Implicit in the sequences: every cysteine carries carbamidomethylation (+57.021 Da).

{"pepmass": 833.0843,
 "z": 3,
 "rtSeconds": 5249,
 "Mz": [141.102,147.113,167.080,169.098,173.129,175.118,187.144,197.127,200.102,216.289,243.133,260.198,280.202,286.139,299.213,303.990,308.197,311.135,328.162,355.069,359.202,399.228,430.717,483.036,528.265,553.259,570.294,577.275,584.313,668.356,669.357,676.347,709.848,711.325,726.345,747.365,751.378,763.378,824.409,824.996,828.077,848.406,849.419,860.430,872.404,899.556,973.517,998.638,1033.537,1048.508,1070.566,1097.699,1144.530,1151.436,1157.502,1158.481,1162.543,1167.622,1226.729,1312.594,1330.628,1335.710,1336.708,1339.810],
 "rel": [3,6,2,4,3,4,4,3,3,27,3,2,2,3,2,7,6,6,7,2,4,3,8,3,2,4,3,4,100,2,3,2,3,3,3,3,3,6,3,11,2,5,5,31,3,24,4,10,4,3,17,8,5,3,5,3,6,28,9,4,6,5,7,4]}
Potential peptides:
1) EGVIEAGSFQGSPAPPLPSVMSPSR (99%)
Elemental formula: C109H173N29O36S
Calculated mass: 2496.2319 Da
Mass error: -0.3 ppm
Measured neutral mass: 2496.231 Da
Order not shown by the fragments: E1-V3, A6-S12, P13-A14, M21-S22, P23-S24
Ions assigned: 141.102 (internal PA-CO); 169.098 (internal PA); 175.118 (y1); 243.133 (internal IE); 286.139 (b3); 308.197 (internal PPL); 359.202 (y3); 399.228 (b4); 430.717 (y8(2+)); 528.265 (b5); 577.275 (y5); 584.313 (y11(2+)); 668.356 (y13(2+)); 676.347 (y6); 763.378 (y7); 860.430 (y8); 872.404 (b9-H2O); 973.517 (y9); 1070.566 (y10); 1144.530 (b12-H2O); 1162.543 (b12); 1167.622 (y11); 1330.628 (b14); 1335.710 (y13); 1336.708 (y13 M+1)
Further peaks fit a co-eluting peptide: QAQIEVVPSASALIIK (2+), giving 147.113 (y1); 200.102 (b2); 260.198 (y2); 328.162 (b3); 669.357 (b6); 899.556 (y9); 1097.699 (y11); 1226.729 (y12)

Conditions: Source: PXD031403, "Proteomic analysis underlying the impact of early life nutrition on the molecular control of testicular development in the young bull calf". This sample is of Bos taurus origin. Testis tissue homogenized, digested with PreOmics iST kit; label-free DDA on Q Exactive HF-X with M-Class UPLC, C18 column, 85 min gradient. Conditions of this sample: material: testes parenchyma. Protease: trypsin. Ions fragmented via HCD.